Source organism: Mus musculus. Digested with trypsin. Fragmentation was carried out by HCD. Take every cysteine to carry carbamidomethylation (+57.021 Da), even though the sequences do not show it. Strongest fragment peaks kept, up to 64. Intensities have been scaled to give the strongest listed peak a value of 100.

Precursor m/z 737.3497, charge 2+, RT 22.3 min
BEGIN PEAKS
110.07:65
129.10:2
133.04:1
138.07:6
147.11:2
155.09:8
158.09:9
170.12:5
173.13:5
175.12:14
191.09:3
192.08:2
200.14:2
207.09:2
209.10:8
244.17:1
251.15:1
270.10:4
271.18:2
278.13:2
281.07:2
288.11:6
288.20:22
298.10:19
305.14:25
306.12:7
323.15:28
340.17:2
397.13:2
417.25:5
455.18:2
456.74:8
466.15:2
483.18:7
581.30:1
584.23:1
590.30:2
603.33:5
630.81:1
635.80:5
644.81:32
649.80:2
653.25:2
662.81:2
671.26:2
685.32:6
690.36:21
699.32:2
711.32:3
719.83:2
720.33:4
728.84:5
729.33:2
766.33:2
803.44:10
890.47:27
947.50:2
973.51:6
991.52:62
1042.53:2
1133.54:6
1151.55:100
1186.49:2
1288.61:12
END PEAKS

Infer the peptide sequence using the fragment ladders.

Precursor m/z = 737.3497, charge = 2+, neutral mass = 1472.685 Da.

The y series goes from the C-terminus, and its starting value is water plus a proton (19.018):
y1 175.12: +156.10 = R
y2 288.20: +113.08 = L/I
y3 417.25: +129.05 = E
y4 603.33: +186.08 = W
y5 690.36: +87.03 = S
y6 803.44: +113.08 = L/I
y7 890.47: +87.03 = S
y8 991.52: +101.05 = T
y9 1151.55: +160.03 = C(+57.02)
y10 1288.61: +137.06 = H
Final y -> MH+: 185.08 = perhaps A + N, or G + Q (order unknown)

Take a proton (1.007) as the start and read the b series from the N-terminus:
b ion 323.15: +322.14 = a gap (residues unknown)
b ion 483.18: +160.03 = C(+57.02)
b ion 584.23: +101.05 = T
b ion 671.26: +87.03 = S
b ion 1186.49: +515.23 = a gap (residues unknown)
The last b ion falls 269.19 short of MH+ minus water, which corresponds to perhaps L/I + R (order unknown)

Reading, N- to C-terminus: <185.08>HCTSLSWELR (unresolved stretches are given as masses). L stands for leucine or isoleucine, which have the same mass.

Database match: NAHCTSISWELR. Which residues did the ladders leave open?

185.08 Da is NA, whose residues add up to 185.080.
Total: 1472.683 Da calculated, 1472.685 Da from the precursor.

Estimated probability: 99%
Fragment matches:
  110.07 imm(H)
  133.04 imm(C(cam))
  158.09 a2
  175.12 y1
  209.10 internal-AH
  270.10 internal-HC-28
  271.18 y2-17
  288.20 y2
  298.10 internal-HC
  305.14 b3-18
  306.12 b3-17
  323.15 b3
  417.25 y3
  455.18 a4
  466.15 b4-17
  483.18 b4
  584.23 b5
  603.33 y4
  635.80 y10-18(2+)
  644.81 y10(2+)
  653.25 b6-18
  671.26 b6
  690.36 y5
  728.84 p-17(2+)
  766.33 b7-18
  803.44 y6
  890.47 y7
  973.51 y8-18
  991.52 y8
  1133.54 y9-18
  1151.55 y9
  1186.49 b10
  1288.61 y10